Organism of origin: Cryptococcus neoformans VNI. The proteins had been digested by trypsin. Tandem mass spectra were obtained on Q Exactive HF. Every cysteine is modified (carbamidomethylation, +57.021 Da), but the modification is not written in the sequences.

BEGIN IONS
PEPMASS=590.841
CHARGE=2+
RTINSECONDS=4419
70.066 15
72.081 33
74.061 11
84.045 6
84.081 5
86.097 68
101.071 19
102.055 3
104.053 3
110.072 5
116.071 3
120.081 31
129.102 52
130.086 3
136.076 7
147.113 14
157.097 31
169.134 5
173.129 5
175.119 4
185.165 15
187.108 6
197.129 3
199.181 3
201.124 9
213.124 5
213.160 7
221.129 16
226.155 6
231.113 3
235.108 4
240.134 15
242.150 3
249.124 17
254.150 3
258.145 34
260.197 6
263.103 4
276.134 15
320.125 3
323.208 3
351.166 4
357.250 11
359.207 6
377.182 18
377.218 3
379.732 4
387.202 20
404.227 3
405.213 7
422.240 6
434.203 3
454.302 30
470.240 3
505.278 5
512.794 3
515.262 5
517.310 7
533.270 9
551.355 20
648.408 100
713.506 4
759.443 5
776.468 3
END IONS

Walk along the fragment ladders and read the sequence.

Since the precursor at m/z 590.841 has charge 2+, its neutral mass is 1179.667 Da.

y series, read from the C-terminus, beginning at water plus a proton (19.018):
y2 260.197: +241.179 = possibly K + L/I (order not shown)
y3 357.250: +97.053 = P
y4 454.302: +97.052 = P
y5 551.355: +97.053 = P
y6 648.408: +97.053 = P
y7 776.468: +128.060 = Q
Mass difference, last y ion to MH+: 404.21 = a gap that this step does not resolve

b ladder, read from the N-terminal end, beginning with a proton (1.007):
b? 157.097: +156.090 = possibly R, or G + V (order not shown)
b? 258.145: +101.048 = T
b? 405.213: +147.068 = F
b? 533.270: +128.057 = Q

Result: [gap 156.090]TFQPPPP[gap 241.179], incomplete where a mass is shown.

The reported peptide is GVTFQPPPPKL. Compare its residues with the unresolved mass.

156.090 = GV (calculated 156.090)
241.179 = KL (calculated 241.179)
Calculated mass 1179.665 Da; observed 1179.667 Da.

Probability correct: 0.99
Peak labels: 70.066 -> immonium P, 72.081 -> immonium V, 74.061 -> immonium T, 84.045 -> immonium Q-NH3, 84.081 -> immonium K-NH3, 86.097 -> immonium L/I, 101.071 -> immonium Q, 120.081 -> immonium F, 129.102 -> a2, 157.097 -> b2, 173.129 -> int VT-CO, 201.124 -> int VT, 221.129 -> int TF-CO, 226.155 -> int PK, 231.113 -> int TF-H2O, 240.134 -> b3-H2O, 249.124 -> int TF, 258.145 -> b3, 260.197 -> y2, 276.134 -> int FQ, 323.208 -> int PPK, 357.250 -> y3, 377.182 -> int TFQ, 377.218 -> a4, 387.202 -> b4-H2O, 405.213 -> b4, 454.302 -> y4, 470.240 -> int FQPP, 505.278 -> a5, 512.794 -> y9(2+), 515.262 -> b5-H2O, 517.310 -> int PPPPK, 533.270 -> b5, 551.355 -> y5, 648.408 -> y6, 759.443 -> y7-NH3, 776.468 -> y7